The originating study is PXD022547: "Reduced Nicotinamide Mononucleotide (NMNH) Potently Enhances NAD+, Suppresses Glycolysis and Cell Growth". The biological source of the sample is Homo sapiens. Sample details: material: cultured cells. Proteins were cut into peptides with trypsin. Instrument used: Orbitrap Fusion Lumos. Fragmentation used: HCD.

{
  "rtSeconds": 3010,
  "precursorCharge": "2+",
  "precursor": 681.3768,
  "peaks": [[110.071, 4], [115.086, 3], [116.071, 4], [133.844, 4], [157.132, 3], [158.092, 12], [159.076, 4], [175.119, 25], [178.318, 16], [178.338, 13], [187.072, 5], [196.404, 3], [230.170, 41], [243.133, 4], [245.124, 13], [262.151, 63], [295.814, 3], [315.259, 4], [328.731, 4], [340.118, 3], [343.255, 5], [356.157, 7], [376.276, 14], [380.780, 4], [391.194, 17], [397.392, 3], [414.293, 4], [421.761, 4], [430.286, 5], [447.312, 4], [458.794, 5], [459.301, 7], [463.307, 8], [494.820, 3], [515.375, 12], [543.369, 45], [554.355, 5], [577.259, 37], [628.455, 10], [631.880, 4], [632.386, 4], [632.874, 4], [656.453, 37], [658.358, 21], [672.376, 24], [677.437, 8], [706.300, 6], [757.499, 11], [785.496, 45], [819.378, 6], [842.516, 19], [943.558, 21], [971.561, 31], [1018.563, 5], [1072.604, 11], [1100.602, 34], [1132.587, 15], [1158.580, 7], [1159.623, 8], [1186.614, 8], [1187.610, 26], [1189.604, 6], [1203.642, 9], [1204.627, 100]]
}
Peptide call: (+229.16)-K(+72.02)LLEGEESR
Confidence: moderate
Measured neutral mass: 1360.739 Da
Labelled peaks: y1-NH3+ = 158.09; internal EG-CO = 159.08; y1+ = 175.12; internal EG = 187.07; cleaved tag = 230.17; internal LE = 243.13; y2-NH3+ = 245.12; y2+ = 262.15; y3+ = 391.19; b5++ = 421.76; b1+ = 430.29; a2+ = 515.38; b2+ = 543.37; y5+ = 577.26; a3+ = 628.46; b3+ = 656.45; parent-H2O++ = 672.38; y6+ = 706.30; a4+ = 757.50; b4+ = 785.50; y7+ = 819.38; b5+ = 842.52; b6+ = 971.56; a7+ = 1072.60; b7+ = 1100.60